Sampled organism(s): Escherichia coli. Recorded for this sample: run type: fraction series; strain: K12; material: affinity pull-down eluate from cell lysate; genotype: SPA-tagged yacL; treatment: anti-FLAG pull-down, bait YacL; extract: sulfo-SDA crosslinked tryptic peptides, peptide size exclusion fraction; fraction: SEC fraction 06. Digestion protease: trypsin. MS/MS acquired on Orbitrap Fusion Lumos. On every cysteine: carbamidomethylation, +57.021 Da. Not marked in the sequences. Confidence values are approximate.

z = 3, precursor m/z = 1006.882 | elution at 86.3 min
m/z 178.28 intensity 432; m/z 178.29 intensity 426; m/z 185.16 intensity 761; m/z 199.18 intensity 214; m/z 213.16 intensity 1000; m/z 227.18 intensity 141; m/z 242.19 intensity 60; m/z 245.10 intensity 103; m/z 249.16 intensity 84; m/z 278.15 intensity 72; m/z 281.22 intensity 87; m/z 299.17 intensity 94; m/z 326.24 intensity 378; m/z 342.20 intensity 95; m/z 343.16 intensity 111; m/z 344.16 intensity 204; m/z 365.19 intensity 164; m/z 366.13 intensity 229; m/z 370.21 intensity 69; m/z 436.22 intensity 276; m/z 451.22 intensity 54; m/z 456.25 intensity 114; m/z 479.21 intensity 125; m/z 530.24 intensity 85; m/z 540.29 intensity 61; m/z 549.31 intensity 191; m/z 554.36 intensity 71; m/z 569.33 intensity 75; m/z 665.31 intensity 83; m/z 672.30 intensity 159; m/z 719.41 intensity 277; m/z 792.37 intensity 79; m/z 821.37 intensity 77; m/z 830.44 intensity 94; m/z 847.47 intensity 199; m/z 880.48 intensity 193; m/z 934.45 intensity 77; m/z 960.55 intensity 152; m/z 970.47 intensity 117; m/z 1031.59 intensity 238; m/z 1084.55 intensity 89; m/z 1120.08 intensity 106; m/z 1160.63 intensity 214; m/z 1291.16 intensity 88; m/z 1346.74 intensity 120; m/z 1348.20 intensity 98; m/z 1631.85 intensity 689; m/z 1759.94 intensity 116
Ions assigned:
  278.15 y2
  365.19 y3
  436.22 y4
  549.31 y5
  719.41 y7
  847.47 y8
  960.55 y9
  1031.59 y10
  1160.63 y11
  1346.74 y13
  1631.85 y16
  213.16 b2
  326.24 b3
  554.36 b5
  1759.94 b16
  830.44 y8-NH3
  185.16 a2
  199.18 int LL-CO
  227.18 int LL
  242.19 int IK
  299.17 int IQG
  342.20 int LLD
  343.16 int LDN
  366.13 int SDY
  370.21 int AIQG
  456.25 int LLDN
  479.21 int LSDY
Likeliest peptide: VLLLDNLSDYIKPGMSVEAIQGIIASMK
Confidence: 99%
Lower-ranked matches: none found
Mods: none | Elemental formula: C135H228N32O41S2 | Calculated monoisotopic mass: 3017.6181 Da | Share of listed intensity explained: 69% | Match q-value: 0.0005 | Taxon: Escherichia coli | Measured neutral mass: 3017.624 Da | Stretches of unproven order: V1-L2, L4-D5, N6-K12, P13-M15, G22-I23, M27-K28